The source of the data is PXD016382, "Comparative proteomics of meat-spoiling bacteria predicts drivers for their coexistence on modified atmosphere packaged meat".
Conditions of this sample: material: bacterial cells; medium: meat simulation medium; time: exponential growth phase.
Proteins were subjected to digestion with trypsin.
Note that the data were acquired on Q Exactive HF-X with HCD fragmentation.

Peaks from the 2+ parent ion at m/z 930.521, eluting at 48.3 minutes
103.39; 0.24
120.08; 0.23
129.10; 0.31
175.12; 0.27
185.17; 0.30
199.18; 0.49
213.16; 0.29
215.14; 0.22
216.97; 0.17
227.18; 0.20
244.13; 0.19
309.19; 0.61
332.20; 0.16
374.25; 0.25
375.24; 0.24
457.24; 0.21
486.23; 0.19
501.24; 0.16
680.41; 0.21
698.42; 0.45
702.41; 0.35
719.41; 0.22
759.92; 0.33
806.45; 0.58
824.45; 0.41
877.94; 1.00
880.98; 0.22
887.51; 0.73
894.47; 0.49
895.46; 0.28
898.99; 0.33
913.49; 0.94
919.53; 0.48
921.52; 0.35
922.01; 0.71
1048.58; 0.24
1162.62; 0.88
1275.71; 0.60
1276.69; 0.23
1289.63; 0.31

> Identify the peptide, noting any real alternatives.
  VLEDKLNELSSTGVLSR, very strong, 99%

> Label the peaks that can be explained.
* 175.12 = y1
* 185.17 = a2
* 213.16 = b2
* 244.13 = int(DK)
* 375.24 = y3
* 457.24 = b4
* 680.41 = b6-H2O
* 698.42 = b6
* 702.41 = y13++
* 719.41 = y7
* 759.92 = y14++
* 806.45 = y8
* 824.45 = y15++
* 880.98 = y16++
* 919.53 = y9
* 921.52 = precursor-H2O++
* 922.01 = precursor-NH3++
* 1048.58 = y10
* 1162.62 = y11
* 1275.71 = y12

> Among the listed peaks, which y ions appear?
y1, y3, y7, y8, y9, y10, y11, y12, y13, y14, y15 and y16.